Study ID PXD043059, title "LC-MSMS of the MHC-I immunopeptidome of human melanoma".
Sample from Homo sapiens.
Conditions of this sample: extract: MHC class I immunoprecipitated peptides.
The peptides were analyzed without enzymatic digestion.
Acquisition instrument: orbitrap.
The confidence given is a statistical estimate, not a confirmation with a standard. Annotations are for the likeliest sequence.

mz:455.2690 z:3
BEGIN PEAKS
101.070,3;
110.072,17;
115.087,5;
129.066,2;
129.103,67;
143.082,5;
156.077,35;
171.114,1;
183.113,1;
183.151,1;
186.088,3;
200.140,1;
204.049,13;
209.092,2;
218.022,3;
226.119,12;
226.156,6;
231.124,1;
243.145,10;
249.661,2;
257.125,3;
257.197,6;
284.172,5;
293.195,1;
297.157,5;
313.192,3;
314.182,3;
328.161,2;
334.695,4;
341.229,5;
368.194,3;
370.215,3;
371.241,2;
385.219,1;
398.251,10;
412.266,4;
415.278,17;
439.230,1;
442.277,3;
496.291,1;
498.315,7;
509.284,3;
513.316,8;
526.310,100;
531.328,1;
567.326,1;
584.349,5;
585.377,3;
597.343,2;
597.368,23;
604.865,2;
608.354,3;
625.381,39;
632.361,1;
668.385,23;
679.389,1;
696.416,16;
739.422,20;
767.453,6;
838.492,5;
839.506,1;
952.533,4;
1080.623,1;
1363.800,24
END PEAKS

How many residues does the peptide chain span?
13 residues in total.

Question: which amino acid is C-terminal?
It is histidine (H).

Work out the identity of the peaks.
156.08 = y1, 284.17 = y2, 412.27 = y3, 597.34 = y5, 668.39 = y6, 334.70 = y6++, 739.42 = y7, 370.22 = y7++, 341.23 = b3, 398.25 = b4, 526.31 = b5, 625.38 = b6, 313.19 = b6++, 696.42 = b7, 767.45 = b8, 838.49 = b9, 952.53 = b10, 1080.62 = b11, 604.87 = b12++, 509.28 = b5-NH3, 608.35 = b6-NH3, 679.39 = b7-NH3, 498.32 = a5, 1363.80 = prec, 115.09 = internal AA-CO, 129.07 = internal AG, 143.08 = internal AA, 171.11 = internal VA, 186.09 = internal GQ, 243.15 = internal NK, 257.13 = internal AGQ, 257.20 = internal KK, 314.18 = internal ANK, 328.16 = internal AAAN, 371.24 = internal NKK, 385.22 = internal AANK, 442.28 = internal ANKK, 101.07 = imm. Q, 110.07 = imm. H

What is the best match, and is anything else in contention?
RIAGQVAAANKKH
Posterior probability: 99%
Runners-up: none in contention

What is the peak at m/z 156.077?
The signal at m/z 156.077 is annotated y1: the last residue (H), charge 1+.